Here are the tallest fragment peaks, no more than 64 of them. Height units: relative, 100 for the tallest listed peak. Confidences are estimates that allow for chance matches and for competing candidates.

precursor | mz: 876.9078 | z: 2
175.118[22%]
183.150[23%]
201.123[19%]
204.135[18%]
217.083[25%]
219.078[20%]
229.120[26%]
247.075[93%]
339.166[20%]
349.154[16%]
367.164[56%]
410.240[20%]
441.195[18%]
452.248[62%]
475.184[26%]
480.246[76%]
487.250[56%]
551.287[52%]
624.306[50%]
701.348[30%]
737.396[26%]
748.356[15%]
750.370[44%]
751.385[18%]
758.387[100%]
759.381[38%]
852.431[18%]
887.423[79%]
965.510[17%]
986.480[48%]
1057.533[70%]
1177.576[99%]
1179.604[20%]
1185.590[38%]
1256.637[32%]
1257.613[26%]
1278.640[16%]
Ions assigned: 204.135 y2; 219.078 a2; 247.075 b2; 441.195 internal PDID; 475.184 b4; 487.250 y5; 624.306 y6; 737.396 y7; 852.431 y8; 965.510 y9; 1177.576 y11; 1278.640 y12
Peptide matches:
* MDIDTPDIDIHGPEGK, confident, 99%
Chemical formula: C74H117N19O28S
Bonds covered: 9 of 15
Source protein: AHNAK nucleoprotein (Ahnak, A0ABK0LFP9)
Residues: 4288-4303
Species: Rattus norvegicus
Observed mass: 1751.801 Da
Residues whose order the peaks leave open: M1-D2, I3-D4, P6-D7, G12-E14, G15-K16

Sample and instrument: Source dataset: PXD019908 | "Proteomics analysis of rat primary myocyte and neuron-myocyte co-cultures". The specimen is from Rattus norvegicus. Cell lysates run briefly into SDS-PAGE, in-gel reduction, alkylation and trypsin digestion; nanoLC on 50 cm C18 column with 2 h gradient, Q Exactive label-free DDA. Experimental condition: material: neonatal cardiomyocyte and sympathetic neuron co-culture cells; treatment: co-culture with sympathetic stellate neurons. Proteolysis was carried out with trypsin. Mass spectrometer used: Q Exactive.